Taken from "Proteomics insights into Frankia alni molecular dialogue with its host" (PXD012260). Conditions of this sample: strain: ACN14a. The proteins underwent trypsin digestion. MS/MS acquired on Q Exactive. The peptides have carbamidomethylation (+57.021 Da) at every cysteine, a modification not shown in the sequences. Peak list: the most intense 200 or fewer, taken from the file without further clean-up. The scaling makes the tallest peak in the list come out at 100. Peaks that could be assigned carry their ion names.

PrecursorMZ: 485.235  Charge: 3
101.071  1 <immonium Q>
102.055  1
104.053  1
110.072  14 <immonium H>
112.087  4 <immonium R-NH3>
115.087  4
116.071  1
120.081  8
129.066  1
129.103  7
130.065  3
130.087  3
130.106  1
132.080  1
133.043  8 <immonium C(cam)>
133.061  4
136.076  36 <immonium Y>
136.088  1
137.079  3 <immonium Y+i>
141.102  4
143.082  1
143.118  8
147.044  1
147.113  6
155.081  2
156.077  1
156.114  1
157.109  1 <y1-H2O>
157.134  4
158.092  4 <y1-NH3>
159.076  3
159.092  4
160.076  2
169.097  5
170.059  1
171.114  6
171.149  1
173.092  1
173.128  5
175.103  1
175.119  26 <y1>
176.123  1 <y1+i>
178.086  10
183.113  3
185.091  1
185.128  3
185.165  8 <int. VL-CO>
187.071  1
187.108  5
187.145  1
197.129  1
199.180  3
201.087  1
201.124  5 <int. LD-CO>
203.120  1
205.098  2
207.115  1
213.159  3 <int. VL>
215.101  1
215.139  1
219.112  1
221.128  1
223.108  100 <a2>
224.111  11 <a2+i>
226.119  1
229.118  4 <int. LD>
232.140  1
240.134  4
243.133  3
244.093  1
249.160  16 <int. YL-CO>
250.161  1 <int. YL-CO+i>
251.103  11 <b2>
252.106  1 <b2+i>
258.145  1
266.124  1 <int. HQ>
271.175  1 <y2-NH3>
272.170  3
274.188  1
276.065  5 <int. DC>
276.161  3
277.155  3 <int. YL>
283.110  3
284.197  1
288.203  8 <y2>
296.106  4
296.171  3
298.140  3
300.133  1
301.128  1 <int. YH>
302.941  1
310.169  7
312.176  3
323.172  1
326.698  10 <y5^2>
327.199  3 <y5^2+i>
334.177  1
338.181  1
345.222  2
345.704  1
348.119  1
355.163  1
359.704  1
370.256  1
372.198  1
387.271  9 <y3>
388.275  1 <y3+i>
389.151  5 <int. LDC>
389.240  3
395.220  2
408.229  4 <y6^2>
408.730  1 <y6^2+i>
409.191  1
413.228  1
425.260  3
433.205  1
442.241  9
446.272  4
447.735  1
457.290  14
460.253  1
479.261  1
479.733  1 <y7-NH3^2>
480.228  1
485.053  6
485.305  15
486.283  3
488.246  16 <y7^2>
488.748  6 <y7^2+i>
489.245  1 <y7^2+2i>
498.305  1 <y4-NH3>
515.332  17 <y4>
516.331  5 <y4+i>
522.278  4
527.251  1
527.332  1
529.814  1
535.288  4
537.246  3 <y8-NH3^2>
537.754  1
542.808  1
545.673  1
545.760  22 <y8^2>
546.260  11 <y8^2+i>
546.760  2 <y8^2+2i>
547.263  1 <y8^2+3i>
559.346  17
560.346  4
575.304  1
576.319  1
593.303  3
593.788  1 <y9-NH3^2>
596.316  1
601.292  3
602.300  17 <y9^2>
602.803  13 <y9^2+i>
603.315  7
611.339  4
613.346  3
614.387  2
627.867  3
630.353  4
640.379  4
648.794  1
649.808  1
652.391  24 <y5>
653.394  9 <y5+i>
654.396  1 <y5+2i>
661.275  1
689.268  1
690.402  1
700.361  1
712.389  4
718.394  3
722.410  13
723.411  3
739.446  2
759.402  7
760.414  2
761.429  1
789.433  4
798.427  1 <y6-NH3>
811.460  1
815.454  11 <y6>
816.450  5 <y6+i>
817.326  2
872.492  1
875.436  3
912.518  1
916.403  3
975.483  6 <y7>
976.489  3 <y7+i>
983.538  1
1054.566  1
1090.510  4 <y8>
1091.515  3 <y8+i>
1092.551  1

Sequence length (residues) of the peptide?
Residue count: 11.

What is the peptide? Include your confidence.
SYLDCYHQVLR, secure

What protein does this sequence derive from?
site-specific DNA-methyltransferase (adenine-specific) (FRAAL0249, Q0RU18), residues 1175 to 1185.

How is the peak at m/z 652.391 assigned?
m/z 652.391 is labelled y5, which refers to the last 5 residues (HQVLR), charge 1+.